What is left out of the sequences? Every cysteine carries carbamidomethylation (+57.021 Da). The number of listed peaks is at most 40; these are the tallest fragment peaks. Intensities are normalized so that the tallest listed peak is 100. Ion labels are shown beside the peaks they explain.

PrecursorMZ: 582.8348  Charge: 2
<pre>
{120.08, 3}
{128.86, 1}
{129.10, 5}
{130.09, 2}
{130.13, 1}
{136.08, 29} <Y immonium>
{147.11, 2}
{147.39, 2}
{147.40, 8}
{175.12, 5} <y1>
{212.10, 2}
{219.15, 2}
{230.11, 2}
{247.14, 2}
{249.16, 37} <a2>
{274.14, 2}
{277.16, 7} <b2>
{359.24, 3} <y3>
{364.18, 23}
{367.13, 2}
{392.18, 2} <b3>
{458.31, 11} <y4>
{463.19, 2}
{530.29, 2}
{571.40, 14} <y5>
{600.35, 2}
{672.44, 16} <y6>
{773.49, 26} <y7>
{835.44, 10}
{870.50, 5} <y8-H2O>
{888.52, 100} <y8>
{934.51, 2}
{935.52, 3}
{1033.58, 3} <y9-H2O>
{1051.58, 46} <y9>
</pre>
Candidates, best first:
#1 IYDTTIVIAR (probable, 85%)
#2 IYDTTLVIAR (unlikely, 10%)
I/L variants: identical fragment masses.
Mods: none | Molecular formula: C53H89N13O16 | Bond coverage: 8 of 9 | Order not shown by the fragments: I8-A9

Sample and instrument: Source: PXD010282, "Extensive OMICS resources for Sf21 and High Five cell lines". The study's record names Spodoptera frugiperda and Trichoplusia ni. Experimental condition: strain: High Five; material: cells; extract: tryptic peptides, high pH reversed-phase prefractionated; method: MaxQuant Andromeda peak list, HCD FTMS. Proteolytic enzyme: trypsin. Peaks come from MaxQuant's processed lists, in which most multiply charged fragments are given as 1+.